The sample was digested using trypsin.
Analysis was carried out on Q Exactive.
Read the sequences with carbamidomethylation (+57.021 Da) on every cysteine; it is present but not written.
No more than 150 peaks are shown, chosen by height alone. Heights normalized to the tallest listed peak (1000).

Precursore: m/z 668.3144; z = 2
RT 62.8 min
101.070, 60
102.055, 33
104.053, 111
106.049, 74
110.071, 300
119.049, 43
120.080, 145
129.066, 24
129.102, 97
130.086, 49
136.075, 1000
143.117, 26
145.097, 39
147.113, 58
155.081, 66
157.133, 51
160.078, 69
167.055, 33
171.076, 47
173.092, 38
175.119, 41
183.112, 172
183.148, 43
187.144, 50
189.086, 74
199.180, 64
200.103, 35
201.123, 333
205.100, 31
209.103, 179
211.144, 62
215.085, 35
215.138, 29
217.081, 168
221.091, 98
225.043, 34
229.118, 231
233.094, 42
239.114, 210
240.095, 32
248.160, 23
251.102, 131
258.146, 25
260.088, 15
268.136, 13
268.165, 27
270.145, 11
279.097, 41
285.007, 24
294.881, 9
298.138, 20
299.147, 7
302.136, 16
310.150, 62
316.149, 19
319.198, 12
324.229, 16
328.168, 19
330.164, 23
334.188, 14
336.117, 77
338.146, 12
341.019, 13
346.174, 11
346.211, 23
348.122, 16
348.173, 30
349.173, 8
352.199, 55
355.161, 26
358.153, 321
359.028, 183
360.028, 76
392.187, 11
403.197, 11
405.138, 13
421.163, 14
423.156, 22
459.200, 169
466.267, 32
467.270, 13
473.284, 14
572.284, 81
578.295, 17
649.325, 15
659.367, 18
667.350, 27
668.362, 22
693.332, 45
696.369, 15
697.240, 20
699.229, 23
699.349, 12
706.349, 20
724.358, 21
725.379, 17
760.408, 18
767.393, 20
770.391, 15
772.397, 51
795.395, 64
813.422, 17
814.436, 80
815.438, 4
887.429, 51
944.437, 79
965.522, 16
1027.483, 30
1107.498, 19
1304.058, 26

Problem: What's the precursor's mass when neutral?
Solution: 1334.614 Da, found by subtracting 1.00728 from the m/z and multiplying the difference by 2.

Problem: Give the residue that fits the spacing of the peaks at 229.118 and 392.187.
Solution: The spacing comes out at 163.069. That corresponds to tyrosine (Y), residue mass 163.063.

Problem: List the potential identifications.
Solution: LDYGDSLLTHAM
Confidence: 99%
Other candidates: none in contention

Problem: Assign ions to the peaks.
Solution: Imm-M = 104.053, Imm-H = 110.071, Imm-Y = 136.075, LT-CO internal = 187.144, a2 = 201.123, HA internal = 209.103, LT internal = 215.138, y2 = 221.091, b2 = 229.118, TH internal = 239.114, DY-CO internal = 251.102, GDS internal = 260.088, DY internal = 279.097, DSL-H2O internal = 298.138, THA internal = 310.150, DSL internal = 316.149, y6-H2O 2+ = 334.188, DYG internal = 336.117, LTH internal = 352.199, y3 = 358.153, b3 = 392.187, y4 = 459.200, y5 = 572.284, y7 = 772.397, y8 = 887.429, y9 = 944.437, y10 = 1107.498

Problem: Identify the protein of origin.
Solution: Aminopeptidase (HMPREF9195_01601, A0AA87NSB9, Treponema medium), residues 353 to 364.

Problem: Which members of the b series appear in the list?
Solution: b2 and b3.

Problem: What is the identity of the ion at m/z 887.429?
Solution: The m/z 887.429 peak is y8, meaning the last 8 residues (DSLLTHAM), charge 1+.

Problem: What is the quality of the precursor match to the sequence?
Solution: Calculated m/z 668.3161 implies an error of -2.5 ppm.